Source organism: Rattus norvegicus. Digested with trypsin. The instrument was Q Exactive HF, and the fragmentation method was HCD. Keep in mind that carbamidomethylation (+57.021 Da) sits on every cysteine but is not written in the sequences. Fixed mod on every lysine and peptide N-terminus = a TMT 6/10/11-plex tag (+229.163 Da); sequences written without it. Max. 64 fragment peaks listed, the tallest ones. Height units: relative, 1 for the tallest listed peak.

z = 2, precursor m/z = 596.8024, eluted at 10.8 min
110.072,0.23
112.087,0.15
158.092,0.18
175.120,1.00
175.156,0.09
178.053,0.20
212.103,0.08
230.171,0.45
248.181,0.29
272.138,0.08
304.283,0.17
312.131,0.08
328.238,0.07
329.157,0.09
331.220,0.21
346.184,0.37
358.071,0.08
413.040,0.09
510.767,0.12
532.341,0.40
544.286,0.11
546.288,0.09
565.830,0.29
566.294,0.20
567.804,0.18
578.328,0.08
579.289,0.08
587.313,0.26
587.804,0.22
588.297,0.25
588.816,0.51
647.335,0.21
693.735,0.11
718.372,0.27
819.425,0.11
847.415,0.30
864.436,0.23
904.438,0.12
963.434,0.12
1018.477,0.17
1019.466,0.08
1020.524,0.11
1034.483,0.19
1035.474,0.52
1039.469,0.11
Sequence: GGMATAEGNR (firm, 98%)
Modifications: only the fixed ones; Calculated monoisotopic mass: 1191.5869 Da; Precursor error: +2.8 ppm; Matched intensity: 37%; Bond coverage: 6 of 9; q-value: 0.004; Protein: Nonsense-mediated mRNA decay factor SMG8 (Smg8, D3ZQ80); Neutral mass: 1191.590 Da
Explained peaks:
| m/z | ion |
|---|---|
| 175.120 | y_1 |
| 346.184 | y_3 |
| 546.288 | b_4 |
| 647.335 | b_5 |
| 718.372 | b_6 |
| 847.415 | b_7 |
| 904.438 | b_8 |
| 1018.477 | b_9 |
| 158.092 | y_1-NH3 |
| 329.157 | y_3-NH3 |
| 819.425 | a_7 |
| 112.087 | R-NH3 immonium |
| 230.171 | cleaved tag |